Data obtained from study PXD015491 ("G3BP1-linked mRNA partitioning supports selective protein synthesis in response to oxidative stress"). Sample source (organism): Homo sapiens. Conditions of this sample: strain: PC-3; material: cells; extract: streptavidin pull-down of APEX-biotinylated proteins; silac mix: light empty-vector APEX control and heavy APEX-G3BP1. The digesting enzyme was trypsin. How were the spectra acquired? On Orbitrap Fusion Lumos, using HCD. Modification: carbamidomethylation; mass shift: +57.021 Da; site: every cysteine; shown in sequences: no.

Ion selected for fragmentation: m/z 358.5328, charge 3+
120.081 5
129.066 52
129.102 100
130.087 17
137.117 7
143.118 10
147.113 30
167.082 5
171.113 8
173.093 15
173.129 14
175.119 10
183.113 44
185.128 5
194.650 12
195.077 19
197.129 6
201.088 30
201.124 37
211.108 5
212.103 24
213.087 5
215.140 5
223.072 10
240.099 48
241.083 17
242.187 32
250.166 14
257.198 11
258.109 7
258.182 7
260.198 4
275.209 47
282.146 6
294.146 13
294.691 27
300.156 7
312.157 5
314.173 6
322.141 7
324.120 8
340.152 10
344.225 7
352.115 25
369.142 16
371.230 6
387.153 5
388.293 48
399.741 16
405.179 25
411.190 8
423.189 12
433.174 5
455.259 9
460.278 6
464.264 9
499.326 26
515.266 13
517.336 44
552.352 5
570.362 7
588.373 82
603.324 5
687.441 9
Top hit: EQEVAELKK
Estimated confidence: 0.99
PTMs: none; Mass error: +0.1 ppm; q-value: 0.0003; Protein match: Myosin-10 (MYH10, P35580); Location: 1173-1181; Organism: Homo sapiens; Stretches of unproven order: E1-Q2
Peak assignments: 147.11 = y1, 275.21 = y2, 388.29 = y3, 194.65 = y3^2, 517.34 = y4, 588.37 = y5, 294.69 = y5^2, 687.44 = y6, 344.23 = y6^2, 258.11 = b2, 387.15 = b3, 129.10 = y1-H2O, 130.09 = y1-NH3, 257.20 = y2-H2O, 258.18 = y2-NH3, 499.33 = y4-H2O, 250.17 = y4-H2O^2, 570.36 = y5-H2O, 399.74 = y7-H2O^2, 464.26 = y8-NH3^2, 240.10 = b2-H2O, 241.08 = b2-NH3, 369.14 = b3-H2O, 143.12 = int(VA-CO), 171.11 = int(VA), 173.09 = int(AE-CO), 201.09 = int(AE), 242.19 = int(LK), 282.15 = int(EVA-H2O), 300.16 = int(EVA), 314.17 = int(AEL), 371.23 = int(ELK)